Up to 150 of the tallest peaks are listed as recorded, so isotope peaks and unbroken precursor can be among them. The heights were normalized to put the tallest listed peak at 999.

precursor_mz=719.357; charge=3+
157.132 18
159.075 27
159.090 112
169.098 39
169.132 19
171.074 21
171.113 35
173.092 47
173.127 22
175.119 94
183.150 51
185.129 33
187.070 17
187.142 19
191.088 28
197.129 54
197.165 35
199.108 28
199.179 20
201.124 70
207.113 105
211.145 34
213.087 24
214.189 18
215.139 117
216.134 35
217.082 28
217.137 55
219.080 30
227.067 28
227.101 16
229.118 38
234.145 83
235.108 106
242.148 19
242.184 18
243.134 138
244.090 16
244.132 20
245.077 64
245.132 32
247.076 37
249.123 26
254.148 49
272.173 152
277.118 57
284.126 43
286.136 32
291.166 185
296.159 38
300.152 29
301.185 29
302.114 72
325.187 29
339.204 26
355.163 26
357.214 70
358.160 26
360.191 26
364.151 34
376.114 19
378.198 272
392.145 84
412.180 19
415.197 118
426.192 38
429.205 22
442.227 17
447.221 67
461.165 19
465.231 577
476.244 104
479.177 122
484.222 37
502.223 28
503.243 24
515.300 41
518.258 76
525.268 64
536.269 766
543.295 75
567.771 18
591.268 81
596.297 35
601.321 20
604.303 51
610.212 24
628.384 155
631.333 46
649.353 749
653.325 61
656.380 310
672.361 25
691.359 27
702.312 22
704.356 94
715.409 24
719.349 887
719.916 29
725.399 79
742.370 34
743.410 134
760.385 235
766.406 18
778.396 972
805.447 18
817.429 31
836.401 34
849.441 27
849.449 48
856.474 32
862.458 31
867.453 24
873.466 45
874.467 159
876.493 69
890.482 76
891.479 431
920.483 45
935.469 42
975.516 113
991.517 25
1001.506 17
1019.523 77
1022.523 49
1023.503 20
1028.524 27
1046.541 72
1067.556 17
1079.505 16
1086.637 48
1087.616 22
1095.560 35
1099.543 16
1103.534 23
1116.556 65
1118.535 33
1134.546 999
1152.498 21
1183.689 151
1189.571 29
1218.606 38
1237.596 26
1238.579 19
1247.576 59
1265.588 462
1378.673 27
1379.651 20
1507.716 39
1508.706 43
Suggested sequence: KIDWISFEDMLELASSGSK
Est. probability: 99%
Modified residues: none
Chemical formula: C96H150N22O32S
Calculated mass: 2155.0507 Da
Cleavages seen: 16 of 18
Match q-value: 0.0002
Protein: Aspartokinase (ask1, A0ABY3Z3I3)
Residues: 192-210
Organism: Streptomyces rimosus
Residues whose order the peaks leave open: K1-I2, S18-K19
Marked peaks:
internal AS	159.075
imm(W)	159.090
internal IS-28	173.127
internal LA	185.129
internal IS	201.124
internal SF-28	207.113
a2	214.189
internal LE-28	215.139
y2-18	216.134
internal ED-28	217.082
internal ML-28	217.137
internal DM-28	219.080
internal ED-18	227.067
internal ID	229.118
y2	234.145
internal SF	235.108
b2	242.184
internal LE	243.134
internal ED	245.077
internal ML	245.132
internal DM	247.076
internal FE-28	249.123
internal FE	277.118
y3	291.166
internal DW	302.114
b3-18	339.204
b3	357.214
y4-18	360.191
internal SFE	364.151
y4	378.198
internal FED	392.145
internal IDW	415.197
y5-18	447.221
y5	465.231
internal SFED	479.177
a4	515.300
y6-18	518.258
y6	536.269
b4	543.295
a5	628.384
y7	649.353
b5	656.380
b6-18	725.399
b6	743.410
y8-18	760.385
y8	778.396
b7	890.482
y9	891.479
b8-18	1001.506
b8	1019.523
y10	1022.523
b9	1134.546
a10	1237.596
b10-18	1247.576
b10	1265.588
b11	1378.673
b12	1507.716

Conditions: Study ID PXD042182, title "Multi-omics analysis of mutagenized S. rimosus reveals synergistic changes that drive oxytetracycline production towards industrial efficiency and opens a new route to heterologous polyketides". The sample material stems from Streptomyces rimosus subsp. rimosus. Sample details: material: cells. Proteins were digested with trypsin. Spectra from Q Exactive HF. Multiply charged fragments may be listed at their singly charged m/z, since the data were charge-deconvoluted.